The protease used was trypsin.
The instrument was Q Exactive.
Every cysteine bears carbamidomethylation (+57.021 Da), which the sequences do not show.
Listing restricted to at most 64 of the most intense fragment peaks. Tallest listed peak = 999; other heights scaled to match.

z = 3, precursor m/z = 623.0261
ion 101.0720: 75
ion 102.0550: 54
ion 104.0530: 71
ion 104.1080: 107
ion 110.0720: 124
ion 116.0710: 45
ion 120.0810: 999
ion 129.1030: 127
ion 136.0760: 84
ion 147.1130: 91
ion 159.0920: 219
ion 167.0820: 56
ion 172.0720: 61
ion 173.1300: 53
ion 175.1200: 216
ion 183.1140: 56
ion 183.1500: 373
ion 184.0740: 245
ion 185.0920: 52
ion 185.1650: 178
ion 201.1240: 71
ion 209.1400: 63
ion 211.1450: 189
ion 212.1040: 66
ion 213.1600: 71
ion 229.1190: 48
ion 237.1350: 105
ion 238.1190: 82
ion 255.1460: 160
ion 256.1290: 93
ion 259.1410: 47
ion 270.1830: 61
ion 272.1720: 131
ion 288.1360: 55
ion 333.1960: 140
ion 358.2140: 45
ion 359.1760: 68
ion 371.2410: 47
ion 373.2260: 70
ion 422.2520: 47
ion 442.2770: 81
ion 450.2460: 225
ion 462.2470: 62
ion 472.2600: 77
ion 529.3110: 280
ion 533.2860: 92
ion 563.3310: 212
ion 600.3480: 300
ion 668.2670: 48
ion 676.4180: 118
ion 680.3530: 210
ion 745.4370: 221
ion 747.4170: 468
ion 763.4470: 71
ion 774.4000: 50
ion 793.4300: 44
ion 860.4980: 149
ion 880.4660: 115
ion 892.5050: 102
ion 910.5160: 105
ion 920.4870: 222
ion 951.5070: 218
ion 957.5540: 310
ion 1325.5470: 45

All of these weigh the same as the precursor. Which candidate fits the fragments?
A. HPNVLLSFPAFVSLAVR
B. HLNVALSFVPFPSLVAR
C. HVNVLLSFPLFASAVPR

Choice C, HVNVLLSFPLFASAVPR. Match counts for b and y ions: 1 for A, 1 for B and 15 for C.

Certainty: near certain, 99%
Identified fragments:
175.1200,y1
272.1720,y2
371.2410,y3
442.2770,y4
529.3110,y5
600.3480,y6
747.4170,y7
860.4980,y8
957.5540,y9
237.1350,b2
450.2460,b4
563.3310,b5
676.4180,b6
763.4470,b7
910.5160,b8
255.1460,y2-NH3
745.4370,b7-H2O
373.2260,b7-H2O++
892.5050,b8-H2O
209.1400,a2
422.2520,a4
173.1300,int LS-CO
183.1140,int LS-H2O
183.1500,int PL-CO
185.1650,int VL-CO
201.1240,int LS
211.1450,int PL
213.1600,int VL
358.2140,int FPL
110.0720,imm(H)
120.0810,imm(F)